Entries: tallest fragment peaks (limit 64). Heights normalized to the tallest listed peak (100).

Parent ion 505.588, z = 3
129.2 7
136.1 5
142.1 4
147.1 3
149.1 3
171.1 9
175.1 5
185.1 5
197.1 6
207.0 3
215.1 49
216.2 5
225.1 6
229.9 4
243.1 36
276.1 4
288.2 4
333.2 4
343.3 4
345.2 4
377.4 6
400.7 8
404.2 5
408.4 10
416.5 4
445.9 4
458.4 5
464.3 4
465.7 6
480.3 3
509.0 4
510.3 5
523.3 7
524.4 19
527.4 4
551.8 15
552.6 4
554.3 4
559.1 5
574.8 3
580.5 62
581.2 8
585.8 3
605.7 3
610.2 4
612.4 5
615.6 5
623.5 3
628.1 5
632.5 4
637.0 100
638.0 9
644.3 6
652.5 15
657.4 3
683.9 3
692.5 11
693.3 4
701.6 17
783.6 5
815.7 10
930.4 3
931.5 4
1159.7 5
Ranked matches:
1) IELGGDDYKFTTR [0.99]
Modified residues: none
Calculated monoisotopic mass: 1513.7413 Da
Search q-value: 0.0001
Interpreted peaks: [(175.1, "y1"), (377.4, "y3"), (524.4, "y4"), (652.5, "y5"), (815.7, "y6"), (408.4, "y6++"), (465.7, "y7++"), (523.3, "y8++"), (551.8, "y9++"), (1159.7, "y10"), (580.5, "y10++"), (637.0, "y11++"), (701.6, "y12++"), (243.1, "b2"), (692.5, "y12-H2O++"), (215.1, "a2"), (136.1, "imm(Y)")]

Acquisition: Material from Methylorubrum extorquens PA1 was analysed. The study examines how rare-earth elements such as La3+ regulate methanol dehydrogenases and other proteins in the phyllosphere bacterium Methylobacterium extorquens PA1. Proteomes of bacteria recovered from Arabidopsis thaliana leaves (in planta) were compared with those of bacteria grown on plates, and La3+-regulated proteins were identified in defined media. Sample conditions: strain: PA1; material: bacterial cells. The enzyme used for digestion was trypsin. Fragment spectra were generated by HCD and measured on Orbitrap Fusion. Fragments were measured at unit resolution, so match them within 0.5 m/z.